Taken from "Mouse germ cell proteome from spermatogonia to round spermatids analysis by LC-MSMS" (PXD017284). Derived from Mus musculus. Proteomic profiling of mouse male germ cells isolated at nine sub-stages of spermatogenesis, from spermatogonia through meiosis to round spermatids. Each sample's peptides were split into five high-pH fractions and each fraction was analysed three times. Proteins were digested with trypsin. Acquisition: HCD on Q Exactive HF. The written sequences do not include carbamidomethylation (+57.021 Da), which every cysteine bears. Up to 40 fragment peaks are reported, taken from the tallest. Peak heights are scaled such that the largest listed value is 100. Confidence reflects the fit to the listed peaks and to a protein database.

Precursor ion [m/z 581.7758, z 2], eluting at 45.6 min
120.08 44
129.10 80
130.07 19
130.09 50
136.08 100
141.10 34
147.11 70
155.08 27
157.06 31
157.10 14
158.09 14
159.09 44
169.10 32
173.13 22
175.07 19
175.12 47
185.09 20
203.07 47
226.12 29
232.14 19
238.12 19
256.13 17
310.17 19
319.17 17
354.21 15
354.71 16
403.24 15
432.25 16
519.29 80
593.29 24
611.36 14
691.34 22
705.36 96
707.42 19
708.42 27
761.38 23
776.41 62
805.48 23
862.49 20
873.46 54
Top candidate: SDSPAWSLSGR, probability 0.99
Modifications: none; Elemental formula: C49H75N15O18; Bonds covered: 9 of 10; Source protein: PR domain zinc finger protein 2 (Prdm2, A2A7B5); Residues: 775-785; Taxon: Mus musculus
Peaks accounted for: 705.36: y6; 519.29: y5; 776.41: y7; 873.46: y8; 175.12: y1; 203.07: b2; 159.09: immonium W; 175.07: a2; 232.14: y2; 238.12: int. SPA-H2O; 256.13: int. SPA; 319.17: y3; 432.25: y4; 158.09: y1-NH3